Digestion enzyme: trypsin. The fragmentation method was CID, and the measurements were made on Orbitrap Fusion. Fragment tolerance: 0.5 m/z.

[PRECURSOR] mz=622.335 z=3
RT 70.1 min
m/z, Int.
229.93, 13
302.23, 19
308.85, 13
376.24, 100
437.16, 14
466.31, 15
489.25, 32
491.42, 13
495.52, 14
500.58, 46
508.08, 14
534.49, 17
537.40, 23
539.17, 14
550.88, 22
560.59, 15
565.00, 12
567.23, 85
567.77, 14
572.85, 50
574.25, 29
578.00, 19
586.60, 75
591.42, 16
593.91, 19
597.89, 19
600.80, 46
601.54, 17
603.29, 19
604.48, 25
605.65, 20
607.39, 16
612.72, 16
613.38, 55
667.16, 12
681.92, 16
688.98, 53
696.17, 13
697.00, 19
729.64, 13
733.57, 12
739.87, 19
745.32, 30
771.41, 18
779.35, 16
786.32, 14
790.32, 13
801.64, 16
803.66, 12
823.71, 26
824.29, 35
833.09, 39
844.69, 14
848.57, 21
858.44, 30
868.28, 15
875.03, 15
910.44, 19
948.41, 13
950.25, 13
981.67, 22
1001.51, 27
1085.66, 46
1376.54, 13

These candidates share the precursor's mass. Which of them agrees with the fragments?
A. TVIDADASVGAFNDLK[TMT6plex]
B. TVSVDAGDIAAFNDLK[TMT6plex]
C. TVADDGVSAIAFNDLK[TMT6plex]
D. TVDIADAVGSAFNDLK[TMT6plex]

Option B. How many b and y ions does each candidate match? 7 for A, 12 for B, 10 for C and 7 for D.

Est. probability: 99%
Interpreted peaks: 376.24 y_1; 688.98 b_14^2; 500.58 b_11^2; 833.09 y_14^2; 489.25 y_2; 858.44 b_9; 745.32 b_8 or b_15^2; 574.25 b_12^2; 604.48 y_3; 739.87 y_12^2; 1376.54 b_14